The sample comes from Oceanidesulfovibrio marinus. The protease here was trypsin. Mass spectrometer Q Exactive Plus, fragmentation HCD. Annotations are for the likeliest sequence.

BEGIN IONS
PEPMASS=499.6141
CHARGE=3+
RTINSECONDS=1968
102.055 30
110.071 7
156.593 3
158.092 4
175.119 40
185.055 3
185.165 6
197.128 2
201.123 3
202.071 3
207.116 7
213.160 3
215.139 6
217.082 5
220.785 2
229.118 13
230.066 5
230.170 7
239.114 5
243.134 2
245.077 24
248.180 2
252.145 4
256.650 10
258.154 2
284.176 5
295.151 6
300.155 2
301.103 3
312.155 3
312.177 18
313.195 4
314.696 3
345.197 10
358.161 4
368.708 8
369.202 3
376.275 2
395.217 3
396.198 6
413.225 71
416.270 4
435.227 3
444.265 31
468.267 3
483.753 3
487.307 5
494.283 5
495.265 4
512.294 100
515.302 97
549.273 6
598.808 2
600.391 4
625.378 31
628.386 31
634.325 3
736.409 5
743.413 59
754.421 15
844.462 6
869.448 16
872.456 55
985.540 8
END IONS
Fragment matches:
102.055 imm. E
110.071 imm. H
156.593 y2^2
158.092 y1-NH3
175.119 y1
185.165 internal IV-CO
201.123 internal VT
207.116 y3^2
213.160 internal IV
215.139 internal EI-CO
217.082 internal DE-CO
229.118 internal LD
230.170 cleaved tag
239.114 internal TH
243.134 internal EI
245.077 internal DE
256.650 y4^2
295.151 y2-NH3
300.155 internal ALD
312.177 y2
313.195 y5^2
345.197 b1
358.161 internal LDE
368.708 y6-H2O^2
369.202 y6-NH3^2
395.217 y3-H2O
396.198 y3-NH3
413.225 y3
416.270 a2
435.227 y7^2
444.265 b2
487.307 a3
494.283 y4-H2O
495.265 y4-NH3
512.294 y4
515.302 b3
600.391 a4
625.378 y5
628.386 b4
736.409 y6-H2O
743.413 b5
754.421 y6
844.462 a6
869.448 y7
872.456 b6
985.540 b7
Proposed peptide: [TMT6plex]-DVALDEIVTHR
Assignment confidence: very strong, 99%
Theoretical neutral mass: 1495.8197 Da
Bond coverage: 10 of 10
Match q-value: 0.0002
Protein: Heterodisulfide reductase subunit E (DQK91_02320, A0A6P1ZQN0)
Position in protein: 209-219
Species: Oceanidesulfovibrio marinus
Order not shown by the fragments: none